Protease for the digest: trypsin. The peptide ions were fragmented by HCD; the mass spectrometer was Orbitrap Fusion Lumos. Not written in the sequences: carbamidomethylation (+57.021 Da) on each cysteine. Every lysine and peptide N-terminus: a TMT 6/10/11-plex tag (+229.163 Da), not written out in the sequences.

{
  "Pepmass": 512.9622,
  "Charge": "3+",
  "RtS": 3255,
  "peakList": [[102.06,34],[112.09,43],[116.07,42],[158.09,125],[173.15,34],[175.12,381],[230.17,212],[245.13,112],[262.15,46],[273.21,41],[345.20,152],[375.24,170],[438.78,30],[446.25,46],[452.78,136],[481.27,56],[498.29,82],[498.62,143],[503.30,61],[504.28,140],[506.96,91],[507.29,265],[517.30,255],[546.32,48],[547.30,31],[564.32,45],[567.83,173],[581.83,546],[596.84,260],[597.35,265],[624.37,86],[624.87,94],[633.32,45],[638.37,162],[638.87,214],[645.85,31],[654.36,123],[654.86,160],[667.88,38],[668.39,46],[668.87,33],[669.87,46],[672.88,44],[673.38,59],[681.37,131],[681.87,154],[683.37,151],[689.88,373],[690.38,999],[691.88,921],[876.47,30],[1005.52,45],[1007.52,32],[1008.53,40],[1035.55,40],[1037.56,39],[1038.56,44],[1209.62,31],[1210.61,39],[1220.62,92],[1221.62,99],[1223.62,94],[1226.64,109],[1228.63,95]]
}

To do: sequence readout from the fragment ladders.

The 3+ precursor ion, m/z 512.9622, has neutral mass 1535.865 Da.

In the y series, reading runs from the C-terminus and begins at water plus a proton (19.018):
y1 175.12: +156.10 = R
y2 262.15: +87.03 = S
y3 375.24: +113.09 = L/I
y4 504.28: +129.04 = E
y5 633.32: +129.04 = E
Between the last y ion and the whole peptide (MH+): 903.55 = residues not identified by this step

b ladder, read from the N-terminal end, beginning with a proton (1.007):
b1 345.20: +344.19 = D with the terminal +229.16
b2 446.25: +101.05 = T
b3 547.30: +101.05 = T

The complement of y 633.32 lies 357.26 from b 547.30: K(+229.16)

Spectrum assigned to DTTKEELSR (calc. 1535.856 Da). The steps do not tell L from I, so the letters chosen there are not shown by the ladders.

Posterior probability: 0.99
Matched peaks: 175.12 y1, 262.15 y2, 375.24 y3, 504.28 y4, 633.32 y5, 546.32 y7(2+), 596.84 y8(2+), 345.20 b1, 446.25 b2, 547.30 b3, 452.78 b4(2+), 517.30 b5(2+), 581.83 b6(2+), 638.37 b7(2+), 158.09 y1-NH3, 245.13 y2-NH3, 672.88 b8-H2O(2+), 506.96 parent-H2O(3+), 102.06 immonium E, 112.09 immonium R-NH3, 230.17 cleaved tag, 597.35 y8(2+) iso1, 638.87 b7(2+) iso1, 673.38 b8-H2O(2+) iso1